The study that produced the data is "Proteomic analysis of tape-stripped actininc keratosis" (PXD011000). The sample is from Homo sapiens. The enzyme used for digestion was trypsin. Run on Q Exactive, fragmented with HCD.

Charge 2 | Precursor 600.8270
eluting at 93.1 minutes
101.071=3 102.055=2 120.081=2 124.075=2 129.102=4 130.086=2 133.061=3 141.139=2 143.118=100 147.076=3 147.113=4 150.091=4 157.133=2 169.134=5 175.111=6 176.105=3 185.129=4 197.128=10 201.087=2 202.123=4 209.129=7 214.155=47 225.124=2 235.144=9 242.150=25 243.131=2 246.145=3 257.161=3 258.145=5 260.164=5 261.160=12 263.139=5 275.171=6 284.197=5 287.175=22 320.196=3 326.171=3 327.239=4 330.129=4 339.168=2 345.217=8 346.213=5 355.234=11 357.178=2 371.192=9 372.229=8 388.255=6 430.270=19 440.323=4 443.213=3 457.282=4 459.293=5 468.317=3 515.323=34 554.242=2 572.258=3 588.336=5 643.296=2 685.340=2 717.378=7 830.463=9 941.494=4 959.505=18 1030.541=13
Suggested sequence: (cam)-LAELEEALQK, 80%
Observed mass: 1199.639 Da
Labelled peaks: y1 (147.113); y2 (275.171); y3 (388.255); y4 (459.293); y5 (588.336); y6 (717.378); y7 (830.463); y8 (959.505); y9 (1030.541); b2 (242.150); b3 (371.192); y1-H2O (129.102); y1-NH3 (130.086); y2-H2O (257.161); y2-NH3 (258.145); y8-H2O (941.494); a1 (143.118); a2 (214.155); int. AL-CO (157.133); int. AL (185.129); int. AE (201.087); int. EEA (330.129); int. AELE (443.213); Imm-Q (101.071); Imm-E (102.055)